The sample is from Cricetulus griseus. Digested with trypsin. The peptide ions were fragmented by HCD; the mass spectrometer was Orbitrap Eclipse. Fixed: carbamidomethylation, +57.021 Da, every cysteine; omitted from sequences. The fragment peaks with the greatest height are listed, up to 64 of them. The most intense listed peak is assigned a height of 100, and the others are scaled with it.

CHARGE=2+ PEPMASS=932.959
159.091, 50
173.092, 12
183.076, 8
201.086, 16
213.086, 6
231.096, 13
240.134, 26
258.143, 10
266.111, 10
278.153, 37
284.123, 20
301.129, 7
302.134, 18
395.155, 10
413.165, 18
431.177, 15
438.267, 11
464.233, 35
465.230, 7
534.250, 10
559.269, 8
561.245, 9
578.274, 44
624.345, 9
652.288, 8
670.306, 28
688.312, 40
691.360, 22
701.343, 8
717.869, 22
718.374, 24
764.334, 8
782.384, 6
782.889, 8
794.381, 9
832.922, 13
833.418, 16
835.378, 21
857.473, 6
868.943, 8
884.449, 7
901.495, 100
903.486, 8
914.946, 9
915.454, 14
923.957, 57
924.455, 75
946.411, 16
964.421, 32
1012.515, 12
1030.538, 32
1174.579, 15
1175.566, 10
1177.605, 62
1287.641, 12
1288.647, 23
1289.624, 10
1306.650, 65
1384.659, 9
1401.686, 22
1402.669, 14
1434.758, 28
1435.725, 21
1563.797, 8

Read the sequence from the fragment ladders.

Precursor record: m/z 932.959 | charge 2+ | neutral mass 1863.903 Da.

y ladder as read from the C-terminus, with water plus a proton (19.018) as the base:
y2 278.153: +259.135 = a gap that fits K + M (order open)
y3 464.233: +186.080 = W
y4 578.274: +114.041 = N
y5 691.360: +113.086 = L/I
y7 901.495: +210.135 = a gap that fits L/I + P (order open)
y8 1030.538: +129.043 = E
y9 1177.605: +147.067 = F
y10 1306.650: +129.045 = E
y11 1434.758: +128.108 = K
y12 1563.797: +129.039 = E
From the end of the y ladder to the whole peptide (MH+): 301.11 = a gap that fits D + W (order open)

b-ion series, N-terminus onward, starting at 1.007 (a proton):
b2 201.086: +200.079 = a gap that fits A + E (order open)
b3 302.134: +101.048 = T
b4 431.177: +129.043 = E
b5 559.269: +128.092 = K
b6 688.312: +129.043 = E
b7 835.378: +147.066 = F
b8 964.421: +129.043 = E
b? 1287.641: +323.220 = a gap, left open
b? 1401.686: +114.045 = N
Remainder from the last b ion to MH+ minus water: 445.21 = a gap, left open

Partial sequence: (200.079 Da)TEKEFE(210.135 Da)LNW(259.135 Da). Mass does not tell L from I, so L stands for either.

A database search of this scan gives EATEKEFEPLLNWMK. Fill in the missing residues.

200.079: EA, 200.080 by calculation
210.135: PL, 210.137 by calculation
259.135: MK, 259.135 by calculation
The peptide's calculated mass is 1863.908 Da.

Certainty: 99%
Annotated peaks: imm. W 159.09, a2+ 173.09, b2-H2O+ 183.08, b2+ 201.09, internal TE-H2O 213.09, internal TE 231.10, internal EK-H2O 240.13, internal EK 258.14, y2+ 278.15, b3-H2O+ 284.12, internal NW 301.13, b3+ 302.13, b4-H2O+ 413.17, b4+ 431.18, internal PLLN 438.27, y3+ 464.23, b5+ 559.27, y4-NH3+ 561.25, y4+ 578.27, internal PLLNW 624.35, b6-H2O+ 670.31, b6+ 688.31, y5+ 691.36, b12++ 701.34, y11++ 717.87, y11++ 13C 718.37, b13++ 794.38, y13++ 832.92, y13++ 13C 833.42, b7+ 835.38, y7+ 901.50, p-H2O++ 923.96, p-NH3++ 924.46, b8-H2O+ 946.41, b8+ 964.42, y8-H2O+ 1012.52, y8+ 1030.54, y9+ 1177.61, b11+ 1287.64, y10-H2O+ 1288.65, y10-NH3+ 1289.62, y10+ 1306.65, b12-NH3+ 1384.66, b12+ 1401.69, y11+ 1434.76, y12+ 1563.80